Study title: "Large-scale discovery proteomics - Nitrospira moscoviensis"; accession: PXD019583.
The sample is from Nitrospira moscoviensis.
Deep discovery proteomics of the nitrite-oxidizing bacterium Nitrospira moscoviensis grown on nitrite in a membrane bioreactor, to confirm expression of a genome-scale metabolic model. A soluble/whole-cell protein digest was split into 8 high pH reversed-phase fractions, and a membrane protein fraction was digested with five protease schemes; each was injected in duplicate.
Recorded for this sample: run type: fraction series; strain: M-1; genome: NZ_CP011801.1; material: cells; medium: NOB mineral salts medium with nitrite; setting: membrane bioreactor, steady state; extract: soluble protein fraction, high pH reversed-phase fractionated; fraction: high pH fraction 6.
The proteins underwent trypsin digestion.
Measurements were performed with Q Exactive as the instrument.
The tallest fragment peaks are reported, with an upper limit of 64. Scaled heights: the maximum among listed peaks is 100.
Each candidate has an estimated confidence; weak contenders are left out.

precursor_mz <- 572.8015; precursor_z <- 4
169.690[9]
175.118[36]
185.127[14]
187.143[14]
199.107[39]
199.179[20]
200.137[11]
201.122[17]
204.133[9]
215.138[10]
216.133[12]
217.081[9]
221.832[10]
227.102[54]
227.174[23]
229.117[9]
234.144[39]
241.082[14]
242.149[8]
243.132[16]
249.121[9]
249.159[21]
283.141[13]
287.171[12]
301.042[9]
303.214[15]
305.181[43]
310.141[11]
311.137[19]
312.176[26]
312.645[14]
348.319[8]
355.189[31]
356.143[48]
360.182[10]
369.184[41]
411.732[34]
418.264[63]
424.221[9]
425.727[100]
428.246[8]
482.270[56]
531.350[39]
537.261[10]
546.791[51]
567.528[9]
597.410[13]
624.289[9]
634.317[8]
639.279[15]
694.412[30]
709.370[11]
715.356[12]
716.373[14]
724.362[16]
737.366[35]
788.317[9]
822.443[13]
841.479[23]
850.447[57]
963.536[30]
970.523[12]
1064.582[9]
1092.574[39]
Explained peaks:
185.127,LA internal
199.107,EP-CO internal
199.179,LL-CO internal
201.122,y4-NH3²⁺
215.138,LE-CO internal
216.133,y2-H2O
227.102,EP internal
227.174,LL internal
234.144,y2
243.132,LE internal
283.141,FY-CO internal
287.171,y3-H2O
305.181,y3
311.137,FY internal
312.645,b5²⁺
356.143,EPE internal
360.182,b6-H2O²⁺
369.184,b6²⁺
418.264,y4
424.221,FYI internal
425.727,b7²⁺
482.270,b8²⁺
531.350,y5
546.791,b9²⁺
624.289,b5
694.412,y6
709.370,a6
715.356,b12-H2O²⁺
724.362,b12²⁺
737.366,b6
841.479,y7
850.447,b7
963.536,b8
970.523,y8
1064.582,a9
1092.574,b9
Best match: HRQDSLLLEPEEFYILASK (very high)
Modifications: none; Monoisotopic mass: 2287.1848 Da; Share of listed intensity explained: 73%; Bond coverage: 12 of 18; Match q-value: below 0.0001; Protein match: Putative 2-deoxycytidine 5-triphosphate deaminase (NITMOv2_4080, A0A0K2GHY9); Taxon: Nitrospira moscoviensis; Order not shown by the fragments: H1-S5, P10-E11, S18-K19